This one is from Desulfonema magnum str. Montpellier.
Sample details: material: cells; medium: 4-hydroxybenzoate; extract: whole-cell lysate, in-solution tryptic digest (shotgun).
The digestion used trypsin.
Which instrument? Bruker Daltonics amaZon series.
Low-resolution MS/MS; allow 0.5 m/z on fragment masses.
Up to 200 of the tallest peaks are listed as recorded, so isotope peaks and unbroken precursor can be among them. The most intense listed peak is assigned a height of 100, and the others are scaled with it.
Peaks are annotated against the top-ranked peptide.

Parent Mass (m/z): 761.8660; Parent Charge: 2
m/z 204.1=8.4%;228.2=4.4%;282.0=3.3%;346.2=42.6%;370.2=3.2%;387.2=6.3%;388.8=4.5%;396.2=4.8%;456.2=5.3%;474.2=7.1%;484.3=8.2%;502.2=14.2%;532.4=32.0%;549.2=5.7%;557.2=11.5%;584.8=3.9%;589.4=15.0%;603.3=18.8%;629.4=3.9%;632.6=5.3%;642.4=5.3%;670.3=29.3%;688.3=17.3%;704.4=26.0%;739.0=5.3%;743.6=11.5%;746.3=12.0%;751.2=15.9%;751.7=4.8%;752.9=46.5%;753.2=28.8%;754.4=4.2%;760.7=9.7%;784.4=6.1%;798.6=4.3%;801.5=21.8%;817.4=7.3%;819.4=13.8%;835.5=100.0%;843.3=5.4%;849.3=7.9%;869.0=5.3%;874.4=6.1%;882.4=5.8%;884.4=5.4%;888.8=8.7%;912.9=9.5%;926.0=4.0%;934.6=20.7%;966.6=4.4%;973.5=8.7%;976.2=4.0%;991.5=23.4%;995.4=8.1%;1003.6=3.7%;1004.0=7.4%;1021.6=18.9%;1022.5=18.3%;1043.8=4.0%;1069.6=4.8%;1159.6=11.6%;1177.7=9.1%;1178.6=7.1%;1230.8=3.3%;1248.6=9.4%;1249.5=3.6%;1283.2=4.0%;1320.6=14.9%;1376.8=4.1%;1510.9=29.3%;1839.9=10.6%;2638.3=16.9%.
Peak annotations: y2+ (204.1); y4+ (346.2); y5+ (532.4); y6+ (603.3); y7+ (704.4); y8+ (835.5); y9+ (934.6); y10+ (1021.6); y13+ (1320.6); b5+ (502.2); b6+ (589.4); b7+ (688.3); b8+ (819.4); b10+ (991.5); b11+ (1177.7); b12+ (1248.6); b14+ (1376.8); y8-H2O+ (817.4); y10-H2O+ (1003.6); b5-H2O+ (484.3); b7-H2O+ (670.3); b8-H2O+ (801.5); b10-H2O+ (973.5); b11-H2O+ (1159.6); a5+ (474.2); precursor-H2O++ (752.9); b11+ M+1 (1178.6); b12+ M+1 (1249.5)
Assignment: DSEGLSVMTAWAAGK (0.99)
Modified residues: none
Monoisotopic mass: 1521.7133 Da
Precursor mass error: +2.7 ppm
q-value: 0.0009
Stretches of unproven order: D1-S2, E3-L5